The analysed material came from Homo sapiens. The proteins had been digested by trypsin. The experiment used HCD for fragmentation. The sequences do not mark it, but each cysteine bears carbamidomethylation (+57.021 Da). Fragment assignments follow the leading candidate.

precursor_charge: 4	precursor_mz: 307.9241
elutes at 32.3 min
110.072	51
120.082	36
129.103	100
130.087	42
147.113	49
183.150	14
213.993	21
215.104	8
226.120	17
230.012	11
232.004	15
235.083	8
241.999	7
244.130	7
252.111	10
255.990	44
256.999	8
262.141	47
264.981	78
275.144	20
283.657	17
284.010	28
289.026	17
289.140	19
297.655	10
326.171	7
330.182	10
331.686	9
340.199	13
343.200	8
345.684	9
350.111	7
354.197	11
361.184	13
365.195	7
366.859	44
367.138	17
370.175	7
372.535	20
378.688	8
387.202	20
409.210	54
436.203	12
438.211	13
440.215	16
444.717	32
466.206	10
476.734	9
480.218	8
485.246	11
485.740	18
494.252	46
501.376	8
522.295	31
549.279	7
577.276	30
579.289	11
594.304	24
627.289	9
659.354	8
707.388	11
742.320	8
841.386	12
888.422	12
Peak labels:
mz,ion
147.113,y1 +K
262.141,y2 +N(deam)
409.210,y3 +F
522.295,y4 +L
659.354,y5 +H
330.182,y5^2
387.202,y6^2 +N
888.422,y7 +D
444.717,y7^2
494.252,y8^2 +V
372.535,y9^3 +K
707.388,b6
354.197,b6^2
129.103,y1-H2O
130.087,y1-NH3
244.130,y2-H2O
378.688,y6-NH3^2
436.203,y7-NH3^2
485.246,y8-H2O^2
485.740,y8-NH3^2
345.684,b6-NH3^2
215.104,internal VD
252.111,internal NH
343.200,internal KVD
365.195,internal NHL
367.138,internal DNH
466.206,internal VDNH
110.072,H immonium
120.082,F immonium
Top hit: IKVDNHLFN(deam)K
How sure: confident, 99%
Could also be: none close
Mods: deamidation on N9
Formula: C56H89N15O16
Error: +5.0 ppm
Share of listed intensity explained: 54%
Cleavages seen: 9 of 9
Observed mass: 1227.667 Da
Stretches of unproven order: none